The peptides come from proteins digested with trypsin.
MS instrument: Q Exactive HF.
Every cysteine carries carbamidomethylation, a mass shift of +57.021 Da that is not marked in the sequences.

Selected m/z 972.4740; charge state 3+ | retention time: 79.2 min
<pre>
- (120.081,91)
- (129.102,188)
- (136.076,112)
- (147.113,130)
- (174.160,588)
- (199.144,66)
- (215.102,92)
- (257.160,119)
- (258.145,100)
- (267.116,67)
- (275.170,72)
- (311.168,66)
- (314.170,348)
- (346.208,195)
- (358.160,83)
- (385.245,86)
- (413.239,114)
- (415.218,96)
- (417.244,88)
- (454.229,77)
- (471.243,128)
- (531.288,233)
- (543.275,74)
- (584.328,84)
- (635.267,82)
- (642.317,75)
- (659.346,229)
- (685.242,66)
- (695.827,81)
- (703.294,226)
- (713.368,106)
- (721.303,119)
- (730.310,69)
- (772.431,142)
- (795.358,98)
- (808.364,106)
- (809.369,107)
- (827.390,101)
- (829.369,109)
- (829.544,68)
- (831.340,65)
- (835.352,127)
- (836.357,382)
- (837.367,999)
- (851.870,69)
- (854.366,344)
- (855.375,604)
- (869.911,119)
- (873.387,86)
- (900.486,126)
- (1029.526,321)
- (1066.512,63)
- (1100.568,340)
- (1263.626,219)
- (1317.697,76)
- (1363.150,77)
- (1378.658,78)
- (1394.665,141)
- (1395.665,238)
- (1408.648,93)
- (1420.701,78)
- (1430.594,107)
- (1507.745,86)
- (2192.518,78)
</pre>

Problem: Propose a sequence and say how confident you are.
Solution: {"VDVVTGATESSNTFIMYAEQLQNAAQK": 0.99}

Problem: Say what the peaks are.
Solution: 120.081 immonium F; 129.102 y1-18; 136.076 immonium Y; 147.113 y1; 215.102 b2; 257.160 y2-18; 258.145 y2-17; 275.170 y2; 314.170 b3; 346.208 y3; 385.245 a4; 413.239 b4; 415.218 internal-DVVT; 417.244 y4; 531.288 y5; 642.317 y6-17; 659.346 y6; 772.431 y7; 869.911 y15-17^2; 900.486 y8; 1029.526 y9; 1100.568 y10; 1263.626 y11; 1394.665 y12; 1395.665 y12+i; 1408.648 b14; 1507.745 y13